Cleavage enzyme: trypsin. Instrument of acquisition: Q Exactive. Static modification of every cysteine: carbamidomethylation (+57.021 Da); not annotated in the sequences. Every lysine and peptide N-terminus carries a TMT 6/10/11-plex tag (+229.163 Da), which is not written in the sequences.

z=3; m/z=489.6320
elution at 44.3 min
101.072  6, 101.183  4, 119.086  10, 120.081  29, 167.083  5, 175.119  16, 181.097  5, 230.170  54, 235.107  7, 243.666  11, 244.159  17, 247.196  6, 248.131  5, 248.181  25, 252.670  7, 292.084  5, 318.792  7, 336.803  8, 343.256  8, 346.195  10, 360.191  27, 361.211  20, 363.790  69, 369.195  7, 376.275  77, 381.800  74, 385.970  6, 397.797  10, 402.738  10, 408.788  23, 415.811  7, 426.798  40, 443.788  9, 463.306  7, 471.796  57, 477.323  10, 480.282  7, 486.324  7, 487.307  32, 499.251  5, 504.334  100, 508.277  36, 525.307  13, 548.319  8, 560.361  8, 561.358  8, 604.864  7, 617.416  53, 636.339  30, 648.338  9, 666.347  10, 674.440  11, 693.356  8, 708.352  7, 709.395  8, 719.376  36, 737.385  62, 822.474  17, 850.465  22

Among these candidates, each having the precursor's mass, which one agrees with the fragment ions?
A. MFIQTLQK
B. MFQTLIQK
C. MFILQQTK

Candidate B. b and y ions matched to peaks: 7 for A, 9 for B and 4 for C.

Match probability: 0.99
Fragment assignments:
504.33: y2
376.28: y1
737.39: b4
471.80: y6-NH3 2+
230.17: cleaved tag
617.42: y3
508.28: b2
719.38: b4-H2O
487.31: y2-NH3
636.34: b3
120.08: F immonium
850.47: b5
361.21: b1
822.47: a5
244.16: y2-NH3 2+
709.40: a4
252.67: y2 2+
486.32: y2-H2O
480.28: a2
101.07: Q immonium